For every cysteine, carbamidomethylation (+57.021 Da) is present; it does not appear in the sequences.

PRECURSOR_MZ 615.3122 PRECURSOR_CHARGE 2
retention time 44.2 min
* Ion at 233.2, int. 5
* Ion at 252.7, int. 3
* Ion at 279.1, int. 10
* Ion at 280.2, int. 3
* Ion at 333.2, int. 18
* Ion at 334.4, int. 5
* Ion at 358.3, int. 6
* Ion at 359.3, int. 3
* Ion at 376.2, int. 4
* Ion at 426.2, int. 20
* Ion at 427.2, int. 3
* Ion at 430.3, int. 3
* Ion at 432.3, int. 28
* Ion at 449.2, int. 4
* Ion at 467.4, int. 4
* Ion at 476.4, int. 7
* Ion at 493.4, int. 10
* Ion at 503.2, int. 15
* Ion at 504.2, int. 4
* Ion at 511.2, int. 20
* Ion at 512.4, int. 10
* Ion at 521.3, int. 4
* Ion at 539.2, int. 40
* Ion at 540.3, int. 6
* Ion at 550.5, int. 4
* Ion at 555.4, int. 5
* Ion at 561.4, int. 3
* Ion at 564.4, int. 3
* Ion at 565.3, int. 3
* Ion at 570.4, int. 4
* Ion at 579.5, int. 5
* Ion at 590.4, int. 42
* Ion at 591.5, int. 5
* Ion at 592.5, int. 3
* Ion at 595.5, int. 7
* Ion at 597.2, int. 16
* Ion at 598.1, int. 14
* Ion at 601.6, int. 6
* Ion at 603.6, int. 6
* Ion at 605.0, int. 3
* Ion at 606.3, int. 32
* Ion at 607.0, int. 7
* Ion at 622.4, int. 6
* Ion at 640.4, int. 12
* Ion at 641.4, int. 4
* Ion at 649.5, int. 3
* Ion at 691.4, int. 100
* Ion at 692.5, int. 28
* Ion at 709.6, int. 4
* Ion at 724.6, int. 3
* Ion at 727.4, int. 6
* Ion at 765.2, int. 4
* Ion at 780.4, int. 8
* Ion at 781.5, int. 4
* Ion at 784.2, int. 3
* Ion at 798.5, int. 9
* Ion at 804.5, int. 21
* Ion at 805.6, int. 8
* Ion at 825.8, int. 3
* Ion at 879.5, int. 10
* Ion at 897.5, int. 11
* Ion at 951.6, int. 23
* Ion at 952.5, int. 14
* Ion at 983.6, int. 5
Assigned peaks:
691.4,y7
590.4,y6
539.2,b4
606.3,prec-H2O++
692.5,y7 13C
432.3,y4
951.6,y9
804.5,y8
426.2,b3
511.2,a4
333.2,y3
503.2,y5
952.5,y9 13C
640.4,b5
897.5,b8
279.1,b2
879.5,b8-H2O
798.5,b7
780.4,b7-H2O
805.6,y8 13C
622.4,b5-H2O
727.4,b6
540.3,b4 13C
591.5,y6 13C
641.4,b5 13C
781.5,b7-H2O 13C
504.2,y5 13C
521.3,b4-H2O
427.2,b3 13C
Leading candidate: YDFITSAVSAR (secure, 99%)
Mods: none
Formula: C55H84N14O18
Error: +0.8 ppm
Intensity explained: 74%
Bond coverage: 7 of 10
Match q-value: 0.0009

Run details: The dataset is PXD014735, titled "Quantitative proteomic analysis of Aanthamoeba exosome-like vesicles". The material is from Acanthamoeba castellanii. Recorded for this sample: strain: ATCC 30010; material: extracellular vesicles from culture supernatant; medium: PYG medium (proteose peptone yeast extract glucose); extract: exosome-like vesicle protein, trypsin digest, desalted. The digesting enzyme was trypsin. Acquisition details: instrument LTQ Orbitrap, fragmentation CID. MS2 resolution: low (0.5 m/z tolerance).